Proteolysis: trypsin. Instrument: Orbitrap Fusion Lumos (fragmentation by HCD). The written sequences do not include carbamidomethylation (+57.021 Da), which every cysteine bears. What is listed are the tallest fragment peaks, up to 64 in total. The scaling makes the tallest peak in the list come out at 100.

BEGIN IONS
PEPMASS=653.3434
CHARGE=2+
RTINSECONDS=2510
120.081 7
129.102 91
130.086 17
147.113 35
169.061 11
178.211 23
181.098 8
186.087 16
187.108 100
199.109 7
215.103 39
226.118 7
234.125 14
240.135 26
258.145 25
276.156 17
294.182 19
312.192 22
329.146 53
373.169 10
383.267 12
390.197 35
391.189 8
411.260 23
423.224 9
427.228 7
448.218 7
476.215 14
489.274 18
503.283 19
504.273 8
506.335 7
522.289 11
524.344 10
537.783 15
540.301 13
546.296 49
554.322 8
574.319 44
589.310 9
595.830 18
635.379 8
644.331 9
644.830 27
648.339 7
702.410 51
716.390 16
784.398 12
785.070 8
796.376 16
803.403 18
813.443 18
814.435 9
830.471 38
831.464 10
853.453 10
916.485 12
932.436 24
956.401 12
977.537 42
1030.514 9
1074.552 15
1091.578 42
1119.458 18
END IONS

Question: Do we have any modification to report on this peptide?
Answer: Yes. Modification list: deamidation on N1.

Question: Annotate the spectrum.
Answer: 120.081 (immonium F), 129.102 (y1-H2O), 130.086 (y1-NH3), 147.113 (y1), 187.108 (a2), 215.103 (b2), 258.145 (y2-H2O), 276.156 (y2), 329.146 (b3), 373.169 (y3-NH3), 390.197 (y3), 448.218 (a4), 476.215 (b4), 489.274 (y8(2+)), 503.283 (y4), 537.783 (y9-NH3(2+)), 546.296 (y9(2+)), 574.319 (y5), 595.830 (y10(2+)), 644.331 (prec-H2O(2+)), 644.830 (prec-NH3(2+)), 702.410 (y6), 803.403 (b7), 813.443 (y7-NH3), 830.471 (y7), 916.485 (b8), 977.537 (y8), 1074.552 (y9-NH3), 1091.578 (y9)

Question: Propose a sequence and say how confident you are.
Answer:
  N[Deamidated]VNFQKAINEK (99%)

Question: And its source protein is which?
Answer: Complement C4-B preproprotein (C4B, H9YW54), residues 680 to 690 (shared; other genes: 4).

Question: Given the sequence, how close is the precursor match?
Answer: Since the calculated m/z is 653.3435, the error works out to -0.2 ppm.